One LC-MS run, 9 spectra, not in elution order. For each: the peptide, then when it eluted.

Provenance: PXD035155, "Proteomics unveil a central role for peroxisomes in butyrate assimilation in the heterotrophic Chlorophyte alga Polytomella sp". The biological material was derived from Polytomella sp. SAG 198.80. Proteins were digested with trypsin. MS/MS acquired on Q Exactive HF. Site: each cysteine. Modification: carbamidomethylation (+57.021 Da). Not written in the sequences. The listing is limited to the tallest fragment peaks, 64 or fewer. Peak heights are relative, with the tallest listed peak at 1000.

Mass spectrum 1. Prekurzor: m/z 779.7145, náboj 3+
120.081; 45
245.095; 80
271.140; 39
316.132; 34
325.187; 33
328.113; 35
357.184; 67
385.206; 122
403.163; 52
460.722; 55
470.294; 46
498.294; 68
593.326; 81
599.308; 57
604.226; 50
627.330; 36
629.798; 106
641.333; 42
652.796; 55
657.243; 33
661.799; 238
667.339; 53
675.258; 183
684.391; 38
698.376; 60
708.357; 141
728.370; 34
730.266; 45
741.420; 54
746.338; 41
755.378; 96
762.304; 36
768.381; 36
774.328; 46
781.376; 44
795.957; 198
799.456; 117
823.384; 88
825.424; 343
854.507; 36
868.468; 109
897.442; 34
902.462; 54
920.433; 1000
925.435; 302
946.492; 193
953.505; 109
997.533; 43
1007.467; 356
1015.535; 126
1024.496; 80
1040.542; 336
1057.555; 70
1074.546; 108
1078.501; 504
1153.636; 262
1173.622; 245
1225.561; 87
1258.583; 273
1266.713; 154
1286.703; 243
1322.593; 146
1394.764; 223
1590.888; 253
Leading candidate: LGVDIIEAGFPM(+15.99)ASPDDFEAVK
ID confidence: confident, 99%
Explained peaks: {"593.326": "y5", "708.357": "y6", "823.384": "y7", "920.433": "y8", "460.722": "y8^2", "1007.467": "y9", "1078.501": "y10", "1322.593": "y12", "661.799": "y12^2", "385.206": "b4", "498.294": "b5", "868.468": "b9", "1015.535": "b10", "629.798": "y12-64^2", "652.796": "y12-18^2", "997.533": "b10-18", "470.294": "a5", "316.132": "internal-PM(+15.99)A", "328.113": "internal-PDD", "403.163": "internal-PM(+15.99)AS", "604.226": "internal-PDDFE", "675.258": "internal-PDDFEA", "120.081": "imm(F)"}
Eluted at 52.0 min

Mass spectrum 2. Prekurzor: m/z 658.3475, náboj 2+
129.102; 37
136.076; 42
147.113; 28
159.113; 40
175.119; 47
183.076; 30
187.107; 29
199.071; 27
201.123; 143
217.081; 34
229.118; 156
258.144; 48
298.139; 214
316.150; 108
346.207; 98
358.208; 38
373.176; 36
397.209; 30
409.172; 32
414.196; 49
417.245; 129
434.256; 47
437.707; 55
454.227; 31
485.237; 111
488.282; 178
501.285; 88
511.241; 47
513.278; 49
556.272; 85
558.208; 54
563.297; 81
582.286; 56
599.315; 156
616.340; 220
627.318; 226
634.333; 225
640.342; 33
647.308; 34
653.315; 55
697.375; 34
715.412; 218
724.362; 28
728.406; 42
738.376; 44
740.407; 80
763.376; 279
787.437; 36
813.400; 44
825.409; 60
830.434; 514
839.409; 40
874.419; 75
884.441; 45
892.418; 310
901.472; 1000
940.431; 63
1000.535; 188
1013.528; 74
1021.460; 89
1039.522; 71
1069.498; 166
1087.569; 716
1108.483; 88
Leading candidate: VESVADVQAAAQK
ID confidence: confident, 99%
Explained peaks: {"147.113": "y1", "346.207": "y3", "417.245": "y4", "488.282": "y5", "616.340": "y6", "715.412": "y7", "358.208": "y7^2", "830.434": "y8", "901.472": "y9", "1000.535": "y10", "1087.569": "y11", "229.118": "b2", "316.150": "b3", "129.102": "y1-18", "258.144": "y2-17", "599.315": "y6-17", "884.441": "y9-17", "298.139": "b3-18", "397.209": "b4-18", "201.123": "a2", "159.113": "internal-SV-28", "187.107": "internal-SV", "199.071": "internal-ES-18", "217.081": "internal-ES", "414.196": "internal-ADVQ"}
Eluted at 13.6 min

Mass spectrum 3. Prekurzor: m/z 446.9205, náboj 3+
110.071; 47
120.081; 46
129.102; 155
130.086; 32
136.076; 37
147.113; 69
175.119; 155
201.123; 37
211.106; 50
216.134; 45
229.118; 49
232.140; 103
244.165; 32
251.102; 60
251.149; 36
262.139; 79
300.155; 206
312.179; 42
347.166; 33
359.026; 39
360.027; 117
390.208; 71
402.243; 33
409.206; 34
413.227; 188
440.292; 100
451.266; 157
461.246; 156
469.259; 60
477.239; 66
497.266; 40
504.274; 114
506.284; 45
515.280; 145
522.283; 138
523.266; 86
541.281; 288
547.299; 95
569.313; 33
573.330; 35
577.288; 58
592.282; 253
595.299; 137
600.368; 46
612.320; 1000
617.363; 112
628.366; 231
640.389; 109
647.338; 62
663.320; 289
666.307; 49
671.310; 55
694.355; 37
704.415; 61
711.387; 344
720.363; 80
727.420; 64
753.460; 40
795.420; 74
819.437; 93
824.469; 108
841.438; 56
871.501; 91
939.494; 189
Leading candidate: SKLADLVAQTHR
ID confidence: confident, 98%
Explained peaks: {"175.119": "y1", "312.179": "y2", "413.227": "y3", "541.281": "y4", "612.320": "y5", "711.387": "y6", "824.469": "y7", "939.494": "y8", "216.134": "b2", "515.280": "b5", "628.366": "b6", "523.266": "y4-18", "262.139": "y4-18^2", "595.299": "y5-17", "694.355": "y6-17", "461.246": "y8-18^2", "617.363": "y11-18^2", "497.266": "b5-18", "600.368": "a6", "201.123": "internal-DL-28", "229.118": "internal-DL", "300.155": "internal-LAD", "110.071": "imm(H)"}
Eluted at 15.7 min

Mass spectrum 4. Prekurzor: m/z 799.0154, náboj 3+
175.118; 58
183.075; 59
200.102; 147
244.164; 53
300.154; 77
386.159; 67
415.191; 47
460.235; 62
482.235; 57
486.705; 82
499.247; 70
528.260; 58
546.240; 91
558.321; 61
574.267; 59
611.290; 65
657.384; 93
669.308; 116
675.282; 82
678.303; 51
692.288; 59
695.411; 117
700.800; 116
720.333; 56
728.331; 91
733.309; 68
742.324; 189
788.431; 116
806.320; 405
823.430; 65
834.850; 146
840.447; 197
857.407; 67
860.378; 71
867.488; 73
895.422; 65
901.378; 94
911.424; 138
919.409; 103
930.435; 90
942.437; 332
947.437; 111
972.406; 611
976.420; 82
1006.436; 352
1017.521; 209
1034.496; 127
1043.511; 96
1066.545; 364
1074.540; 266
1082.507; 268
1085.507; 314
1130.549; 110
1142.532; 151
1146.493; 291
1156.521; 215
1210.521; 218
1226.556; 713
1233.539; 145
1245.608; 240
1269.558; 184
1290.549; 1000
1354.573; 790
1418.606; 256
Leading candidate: AQADLIDWQGSGM(+15.99)SIMEM(+15.99)SHR
ID confidence: confident, 99%
Explained peaks: {"175.118": "y1", "546.240": "y4", "675.282": "y5", "806.320": "y6", "919.409": "y7", "1006.436": "y8", "834.850": "y14^2", "200.102": "b2", "386.159": "b4", "499.247": "b5", "611.290": "y5-64", "742.324": "y6-64", "901.378": "y7-18", "942.437": "y8-64", "1146.493": "y10-64", "1290.549": "y12-64", "1418.606": "y13-64", "183.075": "b2-17", "895.422": "b8-18", "300.154": "internal-ADL", "415.191": "internal-IDW"}
Eluted at 34.1 min

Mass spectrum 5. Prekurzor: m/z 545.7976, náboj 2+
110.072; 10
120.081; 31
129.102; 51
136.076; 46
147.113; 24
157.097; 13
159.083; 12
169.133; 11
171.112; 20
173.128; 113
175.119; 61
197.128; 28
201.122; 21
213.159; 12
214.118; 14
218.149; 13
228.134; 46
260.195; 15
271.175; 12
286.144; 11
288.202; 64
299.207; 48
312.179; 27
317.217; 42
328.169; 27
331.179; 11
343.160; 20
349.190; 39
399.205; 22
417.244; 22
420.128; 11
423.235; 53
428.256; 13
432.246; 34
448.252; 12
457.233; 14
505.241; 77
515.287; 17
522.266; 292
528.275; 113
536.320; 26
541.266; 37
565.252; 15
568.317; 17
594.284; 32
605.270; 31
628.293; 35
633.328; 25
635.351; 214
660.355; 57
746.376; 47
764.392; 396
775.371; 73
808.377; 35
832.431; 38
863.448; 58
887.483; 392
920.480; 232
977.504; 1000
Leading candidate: IGGVELPSYR
ID confidence: confident, 99%
Explained peaks: {"175.119": "y1", "522.266": "y4", "635.351": "y5", "764.392": "y6", "920.480": "y8", "977.504": "y9", "171.112": "b2", "228.134": "b3", "505.241": "y4-17", "746.376": "y6-18", "129.102": "internal-GV-28", "157.097": "internal-GV", "214.118": "internal-GGV", "343.160": "internal-GGVE", "136.076": "imm(Y)"}
Eluted at 25.6 min

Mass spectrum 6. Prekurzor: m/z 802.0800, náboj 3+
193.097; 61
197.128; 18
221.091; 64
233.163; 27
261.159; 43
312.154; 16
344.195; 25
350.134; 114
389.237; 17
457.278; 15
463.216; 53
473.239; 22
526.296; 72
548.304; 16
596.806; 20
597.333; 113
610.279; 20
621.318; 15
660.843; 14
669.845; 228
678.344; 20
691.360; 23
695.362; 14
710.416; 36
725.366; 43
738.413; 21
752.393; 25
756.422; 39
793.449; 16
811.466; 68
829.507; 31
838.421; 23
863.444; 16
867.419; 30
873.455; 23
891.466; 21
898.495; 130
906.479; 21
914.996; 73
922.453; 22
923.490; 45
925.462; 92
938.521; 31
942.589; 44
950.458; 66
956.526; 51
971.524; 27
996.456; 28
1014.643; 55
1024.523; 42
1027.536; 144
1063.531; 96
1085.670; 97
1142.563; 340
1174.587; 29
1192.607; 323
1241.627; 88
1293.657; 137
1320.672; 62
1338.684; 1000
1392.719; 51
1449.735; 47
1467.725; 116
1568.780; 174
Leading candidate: GYEILFLTEPVDESTIAHLEK
ID confidence: confident, 99%
Explained peaks: {"389.237": "y3", "526.296": "y4", "597.333": "y5", "710.416": "y6", "811.466": "y7", "898.495": "y8", "1027.536": "y9", "1142.563": "y10", "1241.627": "y11", "621.318": "y11^2", "1338.684": "y12", "669.845": "y12^2", "1467.725": "y13", "1568.780": "y14", "221.091": "b2", "350.134": "b3", "463.216": "b4", "793.449": "y7-18", "1320.672": "y12-18", "660.843": "y12-18^2", "725.366": "y13-18^2", "193.097": "a2", "197.128": "internal-PV", "233.163": "internal-LF-28", "261.159": "internal-LF", "312.154": "internal-PVD"}
Eluted at 54.0 min

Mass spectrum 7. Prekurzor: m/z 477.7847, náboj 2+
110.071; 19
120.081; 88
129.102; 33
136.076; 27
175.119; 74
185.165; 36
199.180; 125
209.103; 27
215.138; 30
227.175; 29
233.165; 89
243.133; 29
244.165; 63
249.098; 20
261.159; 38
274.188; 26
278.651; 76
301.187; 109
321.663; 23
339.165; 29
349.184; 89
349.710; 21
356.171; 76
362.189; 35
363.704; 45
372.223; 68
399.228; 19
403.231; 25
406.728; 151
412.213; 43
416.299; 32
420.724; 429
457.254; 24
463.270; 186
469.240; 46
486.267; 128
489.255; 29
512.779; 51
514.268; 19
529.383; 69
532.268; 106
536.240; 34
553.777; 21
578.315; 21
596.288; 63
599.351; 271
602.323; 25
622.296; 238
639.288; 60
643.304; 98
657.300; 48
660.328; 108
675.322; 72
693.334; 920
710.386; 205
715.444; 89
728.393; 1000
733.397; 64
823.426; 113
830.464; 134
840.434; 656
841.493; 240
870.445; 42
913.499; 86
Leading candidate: LLELNAGPK
ID confidence: confident, 99%
Explained peaks: {"244.165": "y2", "301.187": "y3", "372.223": "y4", "486.267": "y5", "599.351": "y6", "728.393": "y7", "227.175": "b2", "129.102": "y1-18", "469.240": "y5-17", "710.386": "y7-18", "199.180": "a2"}
Probable second peptide in the scan: LVLEM(+15.99)DGEIIKR (3+), giving y1 175.119, y3 416.299, y4 529.383, b5 602.323, y6 715.444
Eluted at 20.0 min

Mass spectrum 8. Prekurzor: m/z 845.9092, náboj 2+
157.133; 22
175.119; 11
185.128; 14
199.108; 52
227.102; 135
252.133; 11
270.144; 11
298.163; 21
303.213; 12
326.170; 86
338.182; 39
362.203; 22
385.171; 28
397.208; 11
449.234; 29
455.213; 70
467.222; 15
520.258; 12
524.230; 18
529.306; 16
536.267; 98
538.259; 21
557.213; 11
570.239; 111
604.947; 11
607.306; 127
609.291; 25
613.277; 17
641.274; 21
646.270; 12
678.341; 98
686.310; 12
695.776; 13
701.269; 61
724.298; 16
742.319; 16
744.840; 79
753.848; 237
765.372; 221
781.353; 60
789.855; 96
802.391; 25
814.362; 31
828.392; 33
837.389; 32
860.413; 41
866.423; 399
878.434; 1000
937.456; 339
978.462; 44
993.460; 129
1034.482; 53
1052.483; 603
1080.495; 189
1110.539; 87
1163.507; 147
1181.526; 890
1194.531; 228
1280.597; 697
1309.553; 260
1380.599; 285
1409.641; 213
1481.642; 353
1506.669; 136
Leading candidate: LAPEVEDATSAASSSGAK
ID confidence: confident, 99%
Explained peaks: {"362.203": "y4", "449.234": "y5", "536.267": "y6", "607.306": "y7", "678.341": "y8", "765.372": "y9", "866.423": "y10", "937.456": "y11", "1052.483": "y12", "1181.526": "y13", "1280.597": "y14", "1409.641": "y15", "753.848": "y16^2", "185.128": "b2", "1034.482": "y12-18", "1163.507": "y13-18", "744.840": "y16-18^2", "157.133": "a2", "837.389": "parent-17^2", "199.108": "internal-PE-28", "227.102": "internal-PE", "326.170": "internal-PEV", "397.208": "internal-APEV", "455.213": "internal-PEVE", "570.239": "internal-PEVED", "641.274": "internal-PEVEDA"}
Eluted at 14.9 min

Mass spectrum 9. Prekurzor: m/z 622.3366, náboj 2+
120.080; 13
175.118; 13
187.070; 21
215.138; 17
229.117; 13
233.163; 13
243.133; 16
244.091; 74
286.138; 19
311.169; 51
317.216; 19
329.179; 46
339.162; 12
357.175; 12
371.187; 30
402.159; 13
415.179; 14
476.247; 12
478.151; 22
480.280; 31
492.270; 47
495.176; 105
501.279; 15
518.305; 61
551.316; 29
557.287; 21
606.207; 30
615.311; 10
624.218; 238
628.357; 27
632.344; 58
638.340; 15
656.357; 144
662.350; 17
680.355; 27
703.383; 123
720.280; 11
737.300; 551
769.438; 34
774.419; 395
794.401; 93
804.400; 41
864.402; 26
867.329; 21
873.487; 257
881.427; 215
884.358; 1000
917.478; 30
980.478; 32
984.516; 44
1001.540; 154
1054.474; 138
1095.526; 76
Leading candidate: LEQVAANPFVR
ID confidence: confident, 99%
Explained peaks: {"175.118": "y1", "518.305": "y4", "632.344": "y5", "703.383": "y6", "774.419": "y7", "873.487": "y8", "1001.540": "y9", "501.279": "y9^2", "243.133": "b2", "371.187": "b3", "615.311": "y5-17", "984.516": "y9-17", "557.287": "y10-17^2", "215.138": "a2", "120.080": "imm(F)"}
Probable second peptide in the scan: ADGLFLECCR (2+), giving b2 187.070, b3 244.091, b4 357.175, y3 495.176, y4 624.218, y5 737.300, y8 1054.474
Eluted at 26.9 min